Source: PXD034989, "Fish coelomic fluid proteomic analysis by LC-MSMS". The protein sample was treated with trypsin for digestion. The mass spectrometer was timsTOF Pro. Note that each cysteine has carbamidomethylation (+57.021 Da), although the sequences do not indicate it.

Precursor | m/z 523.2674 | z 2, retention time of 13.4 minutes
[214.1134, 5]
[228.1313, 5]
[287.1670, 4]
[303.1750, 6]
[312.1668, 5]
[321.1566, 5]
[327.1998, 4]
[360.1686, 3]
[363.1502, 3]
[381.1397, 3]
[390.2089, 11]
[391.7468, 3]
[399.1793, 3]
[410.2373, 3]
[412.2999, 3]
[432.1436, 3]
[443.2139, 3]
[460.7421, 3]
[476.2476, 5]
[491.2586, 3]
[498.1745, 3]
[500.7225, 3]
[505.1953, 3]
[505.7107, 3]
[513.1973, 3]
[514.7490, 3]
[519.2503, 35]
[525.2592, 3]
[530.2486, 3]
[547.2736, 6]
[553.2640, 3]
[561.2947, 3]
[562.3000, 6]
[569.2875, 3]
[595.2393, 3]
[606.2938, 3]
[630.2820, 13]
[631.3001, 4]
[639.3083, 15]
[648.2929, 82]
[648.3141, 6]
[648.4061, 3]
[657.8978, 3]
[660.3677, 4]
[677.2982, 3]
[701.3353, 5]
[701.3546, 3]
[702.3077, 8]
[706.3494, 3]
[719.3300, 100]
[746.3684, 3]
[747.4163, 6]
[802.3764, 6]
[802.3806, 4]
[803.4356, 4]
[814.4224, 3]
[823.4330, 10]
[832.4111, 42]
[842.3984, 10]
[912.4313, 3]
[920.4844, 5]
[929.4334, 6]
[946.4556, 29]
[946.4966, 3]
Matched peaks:
303.1750 y2 +QR
390.2089 y3 +S
519.2503 y4 +E
648.2929 y5 +E
719.3300 y6 +A
360.1686 y6(2+)
832.4111 y7 +L
946.4556 y8 +N
327.1998 b3 +VNL
630.2820 y5-H2O
702.3077 y6-NH3
929.4334 y8-NH3
514.7490 p-NH3(2+)
228.1313 internal NL
443.2139 internal LAEE
Match: VNLAEESQR
Conf.: 0.99
Other possibilities: none
Elemental formula: C42H72N14O17
Calculated monoisotopic mass: 1044.5200 Da
Explained intensity: 64%
Bonds covered: 7 of 8
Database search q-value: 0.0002
Source protein: Complement component C6 (c6.2, A0A8C1GQI1)
Order not shown by the fragments: Q8-R9